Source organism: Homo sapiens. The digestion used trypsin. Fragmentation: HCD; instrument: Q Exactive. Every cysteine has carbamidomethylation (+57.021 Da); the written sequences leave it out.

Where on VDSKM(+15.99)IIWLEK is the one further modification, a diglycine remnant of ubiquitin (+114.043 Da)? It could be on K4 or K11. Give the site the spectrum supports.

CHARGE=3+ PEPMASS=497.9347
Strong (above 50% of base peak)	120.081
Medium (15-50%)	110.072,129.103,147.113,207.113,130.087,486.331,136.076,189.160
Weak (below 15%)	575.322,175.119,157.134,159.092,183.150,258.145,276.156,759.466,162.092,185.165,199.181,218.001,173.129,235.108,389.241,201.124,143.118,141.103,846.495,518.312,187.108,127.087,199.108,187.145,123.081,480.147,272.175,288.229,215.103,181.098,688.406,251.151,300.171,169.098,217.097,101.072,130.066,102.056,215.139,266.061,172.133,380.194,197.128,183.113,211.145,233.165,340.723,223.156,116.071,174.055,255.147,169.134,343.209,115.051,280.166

K4 accounts for y1 at 147.113, y2 at 276.156 and y4 at 575.322, which K11 cannot do. Site assignment: K4 (VDSK(+114.04)M(+15.99)IIWLEK).

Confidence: 99%
Ion assignments: immonium E at 102.056, y1-H2O at 129.103, y1-NH3 at 130.087, y1 at 147.113, immonium W at 159.092, a2 at 187.108, b2 at 215.103, y2-H2O at 258.145, y2 at 276.156, y3 at 389.241, y4 at 575.322, y5 at 688.406